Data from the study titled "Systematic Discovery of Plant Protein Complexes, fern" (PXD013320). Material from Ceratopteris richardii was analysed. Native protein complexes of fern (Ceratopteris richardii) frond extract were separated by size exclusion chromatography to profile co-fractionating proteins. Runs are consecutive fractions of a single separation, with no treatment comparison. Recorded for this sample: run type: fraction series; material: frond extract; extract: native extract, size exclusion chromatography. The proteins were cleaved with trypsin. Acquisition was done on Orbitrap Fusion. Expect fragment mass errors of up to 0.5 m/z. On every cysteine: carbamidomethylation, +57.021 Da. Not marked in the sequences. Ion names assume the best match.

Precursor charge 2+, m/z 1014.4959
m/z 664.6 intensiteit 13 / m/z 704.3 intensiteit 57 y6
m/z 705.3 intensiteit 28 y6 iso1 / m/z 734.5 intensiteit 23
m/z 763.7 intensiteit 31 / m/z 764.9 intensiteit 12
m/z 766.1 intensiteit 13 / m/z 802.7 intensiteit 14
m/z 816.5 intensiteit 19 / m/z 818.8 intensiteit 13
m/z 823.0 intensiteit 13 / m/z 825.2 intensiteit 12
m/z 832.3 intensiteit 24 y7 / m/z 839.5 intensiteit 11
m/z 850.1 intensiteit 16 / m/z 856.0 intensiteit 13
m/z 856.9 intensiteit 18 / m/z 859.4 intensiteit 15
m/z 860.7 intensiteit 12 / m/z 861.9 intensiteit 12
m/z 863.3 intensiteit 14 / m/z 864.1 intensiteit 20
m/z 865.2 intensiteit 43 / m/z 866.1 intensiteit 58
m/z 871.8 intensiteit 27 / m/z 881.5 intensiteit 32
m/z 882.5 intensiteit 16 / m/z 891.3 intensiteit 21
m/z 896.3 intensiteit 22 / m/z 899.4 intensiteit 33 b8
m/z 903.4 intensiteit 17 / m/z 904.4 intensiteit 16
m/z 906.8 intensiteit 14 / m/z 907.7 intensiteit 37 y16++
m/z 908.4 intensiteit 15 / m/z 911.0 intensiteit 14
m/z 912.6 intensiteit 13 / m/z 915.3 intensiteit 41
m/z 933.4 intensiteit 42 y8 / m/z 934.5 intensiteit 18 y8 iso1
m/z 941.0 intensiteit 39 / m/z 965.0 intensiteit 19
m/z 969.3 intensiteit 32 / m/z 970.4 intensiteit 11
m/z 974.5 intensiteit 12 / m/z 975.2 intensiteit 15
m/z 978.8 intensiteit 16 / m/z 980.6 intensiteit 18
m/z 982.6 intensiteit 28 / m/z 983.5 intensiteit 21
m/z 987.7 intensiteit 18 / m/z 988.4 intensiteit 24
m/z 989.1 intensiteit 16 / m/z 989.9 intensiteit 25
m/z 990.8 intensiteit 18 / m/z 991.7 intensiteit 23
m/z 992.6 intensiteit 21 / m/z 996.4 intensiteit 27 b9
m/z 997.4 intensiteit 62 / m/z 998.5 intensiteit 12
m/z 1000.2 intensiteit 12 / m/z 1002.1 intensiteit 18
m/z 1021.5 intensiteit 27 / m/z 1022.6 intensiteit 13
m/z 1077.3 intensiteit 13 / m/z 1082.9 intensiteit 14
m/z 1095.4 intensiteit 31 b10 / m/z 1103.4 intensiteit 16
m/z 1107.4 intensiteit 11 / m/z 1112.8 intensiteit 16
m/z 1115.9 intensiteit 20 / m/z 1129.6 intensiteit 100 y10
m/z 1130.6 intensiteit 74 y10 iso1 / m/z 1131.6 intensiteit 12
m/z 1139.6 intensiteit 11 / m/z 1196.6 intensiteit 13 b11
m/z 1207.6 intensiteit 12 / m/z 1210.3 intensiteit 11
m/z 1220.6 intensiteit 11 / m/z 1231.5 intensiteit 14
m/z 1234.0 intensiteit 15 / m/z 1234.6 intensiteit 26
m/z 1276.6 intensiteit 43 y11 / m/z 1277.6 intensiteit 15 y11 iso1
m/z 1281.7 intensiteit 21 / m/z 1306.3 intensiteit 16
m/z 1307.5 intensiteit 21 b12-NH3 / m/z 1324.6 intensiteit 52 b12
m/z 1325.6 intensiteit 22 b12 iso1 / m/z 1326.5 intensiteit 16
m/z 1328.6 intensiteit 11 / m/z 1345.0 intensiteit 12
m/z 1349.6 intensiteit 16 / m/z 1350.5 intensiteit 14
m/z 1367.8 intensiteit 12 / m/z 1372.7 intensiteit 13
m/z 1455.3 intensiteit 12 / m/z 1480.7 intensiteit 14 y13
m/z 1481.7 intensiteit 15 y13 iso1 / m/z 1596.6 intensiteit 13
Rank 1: TIAFDGM[+15.9949]FPVTQPTDMIK (high)
Modified residues: oxidation on M7
Error: +1.4 ppm
Matched intensity: 31%
Taxon: Ceratopteris richardii